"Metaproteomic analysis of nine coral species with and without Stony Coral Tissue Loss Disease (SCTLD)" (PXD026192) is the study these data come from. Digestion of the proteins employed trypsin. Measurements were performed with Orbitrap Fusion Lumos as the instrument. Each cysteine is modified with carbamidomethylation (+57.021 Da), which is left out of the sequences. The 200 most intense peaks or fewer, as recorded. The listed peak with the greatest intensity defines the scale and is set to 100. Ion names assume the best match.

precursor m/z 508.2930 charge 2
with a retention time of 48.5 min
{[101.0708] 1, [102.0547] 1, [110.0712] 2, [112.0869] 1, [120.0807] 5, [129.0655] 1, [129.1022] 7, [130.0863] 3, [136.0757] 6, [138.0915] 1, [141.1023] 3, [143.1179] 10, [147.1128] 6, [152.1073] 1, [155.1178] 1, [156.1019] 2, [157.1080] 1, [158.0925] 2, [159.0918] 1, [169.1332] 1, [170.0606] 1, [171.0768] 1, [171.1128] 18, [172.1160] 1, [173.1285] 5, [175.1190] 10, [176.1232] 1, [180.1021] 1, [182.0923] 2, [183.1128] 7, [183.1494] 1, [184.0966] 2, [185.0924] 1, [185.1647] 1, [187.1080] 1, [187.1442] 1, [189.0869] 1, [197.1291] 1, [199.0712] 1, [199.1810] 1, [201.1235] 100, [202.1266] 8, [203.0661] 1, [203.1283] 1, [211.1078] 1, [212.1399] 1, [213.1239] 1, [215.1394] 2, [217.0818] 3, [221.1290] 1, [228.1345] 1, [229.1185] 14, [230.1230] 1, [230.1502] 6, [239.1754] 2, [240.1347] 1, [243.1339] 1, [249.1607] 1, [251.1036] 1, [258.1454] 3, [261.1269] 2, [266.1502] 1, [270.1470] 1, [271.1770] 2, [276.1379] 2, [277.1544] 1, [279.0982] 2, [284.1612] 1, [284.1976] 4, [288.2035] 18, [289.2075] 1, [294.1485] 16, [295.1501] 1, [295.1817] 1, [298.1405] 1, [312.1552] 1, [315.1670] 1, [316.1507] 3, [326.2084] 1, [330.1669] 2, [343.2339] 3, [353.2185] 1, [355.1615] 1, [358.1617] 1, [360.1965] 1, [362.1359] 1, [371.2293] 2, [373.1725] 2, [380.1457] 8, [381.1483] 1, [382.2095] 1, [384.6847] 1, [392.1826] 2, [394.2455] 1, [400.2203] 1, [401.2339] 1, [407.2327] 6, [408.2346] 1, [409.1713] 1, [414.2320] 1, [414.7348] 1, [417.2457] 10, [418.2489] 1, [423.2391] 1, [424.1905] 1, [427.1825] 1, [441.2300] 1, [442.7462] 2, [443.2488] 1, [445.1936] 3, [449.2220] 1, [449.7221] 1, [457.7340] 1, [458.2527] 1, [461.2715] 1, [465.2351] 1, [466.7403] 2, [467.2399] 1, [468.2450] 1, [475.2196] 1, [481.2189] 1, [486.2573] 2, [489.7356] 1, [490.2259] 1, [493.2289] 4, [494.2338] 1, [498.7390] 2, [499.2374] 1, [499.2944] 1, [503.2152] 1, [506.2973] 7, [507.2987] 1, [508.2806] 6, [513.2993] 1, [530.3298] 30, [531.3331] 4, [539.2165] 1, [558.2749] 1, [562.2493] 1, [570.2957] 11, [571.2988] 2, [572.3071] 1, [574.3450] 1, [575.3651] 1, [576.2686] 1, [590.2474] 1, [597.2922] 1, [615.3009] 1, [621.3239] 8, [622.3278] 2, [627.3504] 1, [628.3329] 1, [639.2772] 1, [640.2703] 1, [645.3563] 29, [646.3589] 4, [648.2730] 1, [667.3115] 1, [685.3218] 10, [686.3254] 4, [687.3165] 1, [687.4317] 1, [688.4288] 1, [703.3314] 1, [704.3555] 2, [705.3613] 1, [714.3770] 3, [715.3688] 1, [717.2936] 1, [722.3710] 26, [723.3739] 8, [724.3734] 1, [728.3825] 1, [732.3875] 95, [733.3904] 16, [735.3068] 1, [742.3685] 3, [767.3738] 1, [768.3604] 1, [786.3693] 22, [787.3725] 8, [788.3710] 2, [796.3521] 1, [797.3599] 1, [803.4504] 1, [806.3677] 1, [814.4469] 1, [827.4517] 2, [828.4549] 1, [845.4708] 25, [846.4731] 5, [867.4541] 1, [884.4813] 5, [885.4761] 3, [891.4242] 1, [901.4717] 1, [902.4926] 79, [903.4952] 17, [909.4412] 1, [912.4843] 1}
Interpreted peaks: 175.1190 = y1 +R; 288.2035 = y2 +L; 417.2457 = y3 +E; 530.3298 = y4 +I; 645.3563 = y5 +N(deam); 732.3875 = y6 +S; 845.4708 = y7 +L; 423.2391 = y7++; 902.4926 = y8 +G; 171.1128 = b2 +LG; 284.1976 = b3 +L; 371.2293 = b4 +S; 486.2573 = b5 +N(deam); 728.3825 = b7 +IE; 157.1080 = y1-H2O; 158.0925 = y1-NH3; 271.1770 = y2-NH3; 400.2203 = y3-NH3; 513.2993 = y4-NH3; 627.3504 = y5-H2O; 628.3329 = y5-NH3; 714.3770 = y6-H2O; 715.3688 = y6-NH3; 414.2320 = y7-H2O++; 884.4813 = y8-H2O; 442.7462 = y8-H2O++; 353.2185 = b4-H2O; 468.2450 = b5-H2O; 143.1179 = a2; 343.2339 = a4; 173.1285 = int. LS-CO; 183.1128 = int. LS-H2O; 201.1235 = int. LS; 203.0661 = int. SN(deam); 215.1394 = int. IE-CO; 229.1185 = int. N(deam)I; 240.1347 = int. GLS-H2O; 243.1339 = int. IE; 258.1454 = int. GLS; 298.1405 = int. LSN(deam)-H2O; 316.1507 = int. LSN(deam); 358.1617 = int. N(deam)IE; 373.1725 = int. GLSN(deam); 445.1936 = int. SN(deam)IE; 102.0547 = E immonium; 112.0869 = R-NH3 immonium; 172.1160 = b2 iso1; 176.1232 = y1 iso1; 202.1266 = int. LS iso1; 203.1283 = int. LS iso2; 230.1230 = int. N(deam)I iso1; 289.2075 = y2 iso1; 414.7348 = y7-H2O++ iso1; 418.2489 = y3 iso1; 443.2488 = y8-H2O++ iso1; 531.3331 = y4 iso1; 646.3589 = y5 iso1; 733.3904 = y6 iso1; 846.4731 = y7 iso1; 903.4952 = y8 iso1
Putative IDs:
#1 LGLSN(deam)IELR, probability 99%
Molecular formula: C44H78N12O15; Share of listed intensity explained: 65%; Backbone bonds with an ion: 8 of 8; Order not shown by the fragments: none